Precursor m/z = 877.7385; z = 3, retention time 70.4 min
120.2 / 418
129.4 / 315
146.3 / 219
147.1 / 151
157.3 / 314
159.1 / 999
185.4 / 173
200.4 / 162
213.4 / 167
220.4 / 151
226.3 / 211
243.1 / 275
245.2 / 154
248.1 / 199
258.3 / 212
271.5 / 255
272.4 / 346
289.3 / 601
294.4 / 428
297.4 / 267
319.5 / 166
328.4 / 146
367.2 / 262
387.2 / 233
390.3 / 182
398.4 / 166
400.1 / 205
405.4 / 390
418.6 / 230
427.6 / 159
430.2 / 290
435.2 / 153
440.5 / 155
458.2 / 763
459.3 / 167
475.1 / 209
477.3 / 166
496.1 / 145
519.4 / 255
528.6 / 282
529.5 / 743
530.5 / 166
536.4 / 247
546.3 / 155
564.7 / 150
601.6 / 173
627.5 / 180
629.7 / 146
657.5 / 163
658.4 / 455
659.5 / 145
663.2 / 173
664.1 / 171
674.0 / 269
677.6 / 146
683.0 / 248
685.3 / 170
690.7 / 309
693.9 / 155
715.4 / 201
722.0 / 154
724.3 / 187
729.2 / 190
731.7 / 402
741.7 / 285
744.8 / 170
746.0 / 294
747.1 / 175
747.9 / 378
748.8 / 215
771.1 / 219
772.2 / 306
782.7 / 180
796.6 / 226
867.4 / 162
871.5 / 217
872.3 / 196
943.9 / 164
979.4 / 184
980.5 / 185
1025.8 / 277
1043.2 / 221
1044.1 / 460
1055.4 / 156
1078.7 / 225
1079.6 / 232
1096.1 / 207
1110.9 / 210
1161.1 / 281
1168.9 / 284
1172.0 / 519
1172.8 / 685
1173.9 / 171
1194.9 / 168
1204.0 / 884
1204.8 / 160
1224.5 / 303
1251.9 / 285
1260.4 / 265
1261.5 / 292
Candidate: QC[+57.0215]WAEASEQRPTFDEIFNQFK
Estimated confidence: high, 99%
Formula: C117H167N31O37S | Matched intensity: 19% | Cleavages seen: 6 of 20 | Order taken from the database: Q1-C2, W3-A4, S7-F17, N18-Q19, F20-K21
Interpreted peaks:
294.4  y2
536.4  y4
943.9  y15++
979.4  y16++
1172.0  y19++
289.3  b2
546.3  b4
519.4  y4-NH3
657.5  b5-H2O
658.4  b5-NH3
796.6  y6 or b13++
120.2  Imm-F
159.1  Imm-W
659.5  b5-NH3 iso1

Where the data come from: Species listed for the study: Homo sapiens and Mus musculus. Conditions of this sample: genotype: Abca4-/-Rdh8-/- double knockout; material: retina. Proteolysis was carried out with trypsin. Instrument = Orbitrap Fusion Lumos; fragmentation = HCD. MS2 resolution: low (0.5 m/z tolerance).